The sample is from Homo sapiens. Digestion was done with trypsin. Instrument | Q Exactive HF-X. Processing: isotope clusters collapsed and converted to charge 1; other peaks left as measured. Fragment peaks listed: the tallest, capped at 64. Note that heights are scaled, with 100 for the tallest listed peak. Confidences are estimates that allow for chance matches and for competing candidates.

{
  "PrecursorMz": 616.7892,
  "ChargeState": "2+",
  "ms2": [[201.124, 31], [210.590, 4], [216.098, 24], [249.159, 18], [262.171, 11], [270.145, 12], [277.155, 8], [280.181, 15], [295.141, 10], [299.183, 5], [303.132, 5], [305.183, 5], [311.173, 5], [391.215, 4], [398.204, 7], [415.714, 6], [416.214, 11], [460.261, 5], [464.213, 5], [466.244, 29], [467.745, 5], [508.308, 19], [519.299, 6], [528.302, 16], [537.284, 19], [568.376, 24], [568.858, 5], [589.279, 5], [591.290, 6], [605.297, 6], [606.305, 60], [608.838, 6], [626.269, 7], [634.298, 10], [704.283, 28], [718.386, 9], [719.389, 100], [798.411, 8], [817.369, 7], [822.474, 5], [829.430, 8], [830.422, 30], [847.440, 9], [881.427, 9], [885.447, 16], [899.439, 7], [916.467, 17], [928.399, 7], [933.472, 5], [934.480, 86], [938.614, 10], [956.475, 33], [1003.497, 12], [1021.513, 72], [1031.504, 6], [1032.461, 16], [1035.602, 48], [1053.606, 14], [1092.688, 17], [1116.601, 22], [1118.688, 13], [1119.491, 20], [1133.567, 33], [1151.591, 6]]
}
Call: LSSQIS[Phospho]AGEEK[Label:2H(4)] 99%
Theoretical neutral mass: 1231.5635 Da
Precursor error: +0.3 ppm
Cleavages seen: 7 of 10
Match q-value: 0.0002
Source protein: Protein LYRIC (MTDH, Q86UE4)
Taxon: Homo sapiens
Order not fixed by the main ion series: S3-Q4, G8-E9, E10-K11
Matched peaks:
- y2, 280.181
- y4, 466.244
- y5, 537.284
- y6, 704.283
- y7, 817.369
- y9, 1032.461
- y10, 1119.491
- b2, 201.124
- b4, 416.214
- y2-H2O, 262.171
- y3-H2O, 391.215
- y6-H3PO4, 606.305
- y7-H3PO4, 719.389
- y8-NH3, 928.399
- y8-H2O 2+, 464.213
- y9-H3PO4, 934.480
- y9-H3PO4 2+, 467.745
- y10-H3PO4, 1021.513
- b3-H2O, 270.145
- b4-H2O, 398.204
- int. SQ, 216.098
- int. SSQ, 303.132